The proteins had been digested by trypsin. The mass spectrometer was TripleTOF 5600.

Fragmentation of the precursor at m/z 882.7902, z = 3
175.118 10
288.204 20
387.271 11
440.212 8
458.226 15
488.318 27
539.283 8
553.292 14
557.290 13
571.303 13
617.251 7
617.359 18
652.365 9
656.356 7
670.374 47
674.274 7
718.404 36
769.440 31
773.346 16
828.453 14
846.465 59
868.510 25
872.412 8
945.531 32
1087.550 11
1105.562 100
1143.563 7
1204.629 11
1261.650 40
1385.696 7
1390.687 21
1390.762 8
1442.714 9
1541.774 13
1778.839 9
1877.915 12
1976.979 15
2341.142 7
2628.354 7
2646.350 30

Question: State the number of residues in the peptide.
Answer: It contains 24 residues.

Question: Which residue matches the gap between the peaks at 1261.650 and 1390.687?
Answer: A residue mass of 129.043, that of glutamate (E), matches the observed gap of 129.037.

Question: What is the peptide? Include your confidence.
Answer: ITDGALVVVDC[+57.0215]IEGVC[+57.0215]VQTETVLR (99%)

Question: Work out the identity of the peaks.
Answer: 175.118 = y1+ | 288.204 = y2+ | 387.271 = y3+ | 440.212 = b5-H2O+ | 458.226 = b5+ | 488.318 = y4+ | 553.292 = y9++ | 571.303 = b6+ | 617.359 = y5+ | 652.365 = b7-H2O+ | 670.374 = b7+ | 718.404 = y6+ | 769.440 = b8+ | 828.453 = y7-H2O+ | 846.465 = y7+ | 868.510 = b9+ | 945.531 = y8+ | 1087.550 = y9-H2O+ | 1105.562 = y9+ | 1143.563 = b11+ | 1204.629 = y10+ | 1261.650 = y11+ | 1385.696 = b13+ | 1390.687 = y12+ | 1442.714 = b14+ | 1541.774 = b15+ | 1778.839 = y15+ | 1877.915 = y16+ | 1976.979 = y17+ | 2341.142 = b22-H2O+ | 2646.350 = precursor+

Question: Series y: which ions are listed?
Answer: y1, y2, y3, y4, y5, y6, y7, y8, y9, y10, y11, y12, y15, y16 and y17.

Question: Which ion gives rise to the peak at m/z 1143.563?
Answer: That peak, m/z 1143.563, is b11+: the first 11 residues (ITDGALVVVDC), charge 1+.